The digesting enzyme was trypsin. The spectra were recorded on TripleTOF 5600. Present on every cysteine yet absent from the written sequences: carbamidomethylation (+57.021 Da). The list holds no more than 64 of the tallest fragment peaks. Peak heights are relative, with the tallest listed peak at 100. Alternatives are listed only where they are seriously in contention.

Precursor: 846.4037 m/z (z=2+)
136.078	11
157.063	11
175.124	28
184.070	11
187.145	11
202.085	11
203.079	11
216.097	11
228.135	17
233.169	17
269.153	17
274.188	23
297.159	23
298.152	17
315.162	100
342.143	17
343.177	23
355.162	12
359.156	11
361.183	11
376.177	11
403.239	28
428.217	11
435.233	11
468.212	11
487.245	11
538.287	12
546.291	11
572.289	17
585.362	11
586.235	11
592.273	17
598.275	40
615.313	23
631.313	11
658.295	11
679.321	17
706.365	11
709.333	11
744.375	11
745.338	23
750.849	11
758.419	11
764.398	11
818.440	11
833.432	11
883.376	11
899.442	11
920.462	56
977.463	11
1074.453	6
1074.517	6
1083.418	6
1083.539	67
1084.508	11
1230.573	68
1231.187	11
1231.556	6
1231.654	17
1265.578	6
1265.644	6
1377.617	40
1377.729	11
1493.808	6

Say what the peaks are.
274.188: y2
403.239: y3
615.313: y5
833.432: y7
920.462: y8
1230.573: y10
202.085: b2
315.162: b3
598.275: y5-NH3
744.375: y6-H2O
745.338: y6-NH3
184.070: b2-H2O
297.159: b3-H2O
592.273: b5-NH3
136.078: immonium Y

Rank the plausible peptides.
1. NSLFFYSAFPDEVR | 99%

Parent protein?
Arylsulfatase A (ARSA, G1SUZ7), residues 371 to 384.